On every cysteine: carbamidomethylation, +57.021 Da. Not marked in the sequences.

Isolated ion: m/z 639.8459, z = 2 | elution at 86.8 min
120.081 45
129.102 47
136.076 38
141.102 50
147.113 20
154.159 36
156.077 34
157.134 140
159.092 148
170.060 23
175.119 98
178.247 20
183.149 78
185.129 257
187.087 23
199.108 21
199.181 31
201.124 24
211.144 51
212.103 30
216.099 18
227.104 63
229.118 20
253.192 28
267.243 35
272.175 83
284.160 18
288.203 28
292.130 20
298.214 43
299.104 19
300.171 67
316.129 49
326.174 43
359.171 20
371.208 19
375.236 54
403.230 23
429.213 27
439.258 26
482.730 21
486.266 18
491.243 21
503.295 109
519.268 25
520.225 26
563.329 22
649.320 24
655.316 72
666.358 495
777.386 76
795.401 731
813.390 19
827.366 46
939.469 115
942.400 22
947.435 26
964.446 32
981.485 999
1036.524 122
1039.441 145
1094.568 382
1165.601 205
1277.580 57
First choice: LALWEYQSLR
Chance of being right: 0.99
Other possibilities: none
Mods: none
Backbone bonds with an ion: 9 of 9
Ions assigned:
- 136.076: immonium Y
- 157.134: a2
- 159.092: immonium W
- 175.119: y1
- 185.129: b2
- 201.124: int. SL
- 216.099: int. QS
- 272.175: int. LW-CO
- 288.203: y2
- 292.130: int. YQ
- 298.214: b3
- 300.171: int. LW
- 316.129: int. WE
- 371.208: int. ALW
- 375.236: y3
- 429.213: int. LWE
- 482.730: y7-NH3^2
- 486.266: y4-NH3
- 491.243: y7^2
- 503.295: y4
- 666.358: y5
- 777.386: y6-H2O
- 795.401: y6
- 964.446: y7-NH3
- 981.485: y7
- 1094.568: y8
- 1165.601: y9

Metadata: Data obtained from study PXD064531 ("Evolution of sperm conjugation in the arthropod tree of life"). Recorded for this sample: organism: Cuerna striata; material: spermatostyles (pooled from several males); extract: SDS-PAGE gel slice, in-gel tryptic digest; fraction: gel slice 3. Proteins were digested with trypsin. Instrument for these spectra: Orbitrap Fusion Lumos.